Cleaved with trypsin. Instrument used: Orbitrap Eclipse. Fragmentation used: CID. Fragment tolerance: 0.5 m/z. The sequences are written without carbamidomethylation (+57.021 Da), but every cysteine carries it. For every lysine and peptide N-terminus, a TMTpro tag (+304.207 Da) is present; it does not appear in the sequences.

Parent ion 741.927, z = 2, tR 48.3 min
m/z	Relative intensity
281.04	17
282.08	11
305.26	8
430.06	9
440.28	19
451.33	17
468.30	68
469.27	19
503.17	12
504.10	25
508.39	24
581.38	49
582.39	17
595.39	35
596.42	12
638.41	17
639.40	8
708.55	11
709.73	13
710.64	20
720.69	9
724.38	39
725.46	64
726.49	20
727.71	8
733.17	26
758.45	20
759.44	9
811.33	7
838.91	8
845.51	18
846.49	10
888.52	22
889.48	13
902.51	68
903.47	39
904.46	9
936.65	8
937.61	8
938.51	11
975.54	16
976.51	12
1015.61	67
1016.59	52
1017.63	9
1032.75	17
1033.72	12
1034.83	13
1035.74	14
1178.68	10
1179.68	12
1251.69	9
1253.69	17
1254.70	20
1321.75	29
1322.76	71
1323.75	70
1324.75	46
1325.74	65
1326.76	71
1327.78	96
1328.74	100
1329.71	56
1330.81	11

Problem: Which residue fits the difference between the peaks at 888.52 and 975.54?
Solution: That is a gap of 87.02, so it matches serine (S) (residue mass 87.03).

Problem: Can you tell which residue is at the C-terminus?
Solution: Lysine (K).

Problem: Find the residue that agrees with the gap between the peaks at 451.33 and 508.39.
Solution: Taking the difference yields 57.06, in agreement with glycine (G), residue mass 57.02.

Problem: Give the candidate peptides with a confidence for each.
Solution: YLGSYSGK - near certain

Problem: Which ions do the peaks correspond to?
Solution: 451.33 is y1, 508.39 is y2, 595.39 is y3, 758.45 is y4, 845.51 is y5, 902.51 is y6, 1015.61 is y7, 468.30 is b1, 581.38 is b2, 638.41 is b3, 725.46 is b4, 888.52 is b5, 975.54 is b6, 440.28 is a1, 733.17 is p-H2O^2+, 469.27 is b1 iso1, 582.39 is b2 iso1, 596.42 is y3 iso1, 639.40 is b3 iso1, 726.49 is b4 iso1, 759.44 is y4 iso1, 846.49 is y5 iso1, 889.48 is b5 iso1, 903.47 is y6 iso1, 976.51 is b6 iso1, 1016.59 is y7 iso1

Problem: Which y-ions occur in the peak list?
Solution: y1, y2, y3, y4, y5, y6 and y7.

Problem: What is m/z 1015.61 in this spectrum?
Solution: The signal at m/z 1015.61 corresponds to y7, namely the last 7 residues (LGSYSGK), charge 1+.

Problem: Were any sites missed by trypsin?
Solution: No.